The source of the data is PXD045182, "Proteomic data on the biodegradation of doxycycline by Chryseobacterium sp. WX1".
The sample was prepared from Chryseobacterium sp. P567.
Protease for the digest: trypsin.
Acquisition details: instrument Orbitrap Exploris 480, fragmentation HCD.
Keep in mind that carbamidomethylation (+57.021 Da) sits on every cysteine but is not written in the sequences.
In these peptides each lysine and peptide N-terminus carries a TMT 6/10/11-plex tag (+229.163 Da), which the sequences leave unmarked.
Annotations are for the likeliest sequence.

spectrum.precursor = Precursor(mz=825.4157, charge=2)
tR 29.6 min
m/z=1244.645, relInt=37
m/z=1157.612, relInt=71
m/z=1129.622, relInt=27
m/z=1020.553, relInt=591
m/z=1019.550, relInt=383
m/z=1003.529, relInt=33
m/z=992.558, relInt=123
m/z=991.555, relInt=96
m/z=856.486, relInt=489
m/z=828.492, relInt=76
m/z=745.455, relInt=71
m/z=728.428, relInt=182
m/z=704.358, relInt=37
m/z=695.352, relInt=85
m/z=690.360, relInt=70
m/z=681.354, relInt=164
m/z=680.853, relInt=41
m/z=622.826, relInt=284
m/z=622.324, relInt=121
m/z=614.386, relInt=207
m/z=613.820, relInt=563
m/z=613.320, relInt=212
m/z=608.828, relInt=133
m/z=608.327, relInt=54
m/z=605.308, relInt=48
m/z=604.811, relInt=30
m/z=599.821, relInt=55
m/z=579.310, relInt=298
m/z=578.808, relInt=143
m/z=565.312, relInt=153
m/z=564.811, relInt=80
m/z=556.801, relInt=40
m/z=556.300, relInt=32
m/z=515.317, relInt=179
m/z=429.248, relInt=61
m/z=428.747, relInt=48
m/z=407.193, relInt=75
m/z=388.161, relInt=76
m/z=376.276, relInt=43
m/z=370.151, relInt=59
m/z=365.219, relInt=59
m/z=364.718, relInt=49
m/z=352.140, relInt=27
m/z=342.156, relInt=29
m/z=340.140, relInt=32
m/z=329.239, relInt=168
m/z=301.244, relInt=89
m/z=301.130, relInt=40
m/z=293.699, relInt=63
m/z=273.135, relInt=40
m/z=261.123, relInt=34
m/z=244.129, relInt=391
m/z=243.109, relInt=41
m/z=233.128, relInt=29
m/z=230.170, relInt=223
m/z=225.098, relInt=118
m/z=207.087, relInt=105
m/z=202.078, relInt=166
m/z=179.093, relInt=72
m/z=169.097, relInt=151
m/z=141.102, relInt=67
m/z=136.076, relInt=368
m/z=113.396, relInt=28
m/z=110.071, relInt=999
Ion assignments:
110.071 → Imm-H
136.076 → Imm-Y
141.102 → internal-PA-CO
169.097 → internal-PA
207.087 → internal-HS-H2O
225.098 → internal-HS
230.170 → whole tag
233.128 → internal-YP-CO
243.109 → internal-NQ
244.129 → y3
261.123 → internal-YP
273.135 → internal-YH-CO
301.130 → internal-YH
301.244 → a1
329.239 → b1
370.151 → internal-YHS-H2O
388.161 → internal-YHS
407.193 → y4
515.317 → b2
578.808 → b7 2+
613.320 → b8-H2O 2+
614.386 → b3
622.324 → b8 2+
728.428 → b4
828.492 → a5
856.486 → b5
991.555 → a6
1019.550 → b6
Top hit: VWVNQYHSYPAG
Assignment confidence: secure
Mods: only the fixed ones; Calculated monoisotopic mass: 1648.8201 Da; Precursor error: -2.0 ppm; Share of listed intensity explained: 58%; Backbone bonds with an ion: 9 of 11; Peptide ends: one end was not made by the enzyme; Stretches of unproven order: P10-G12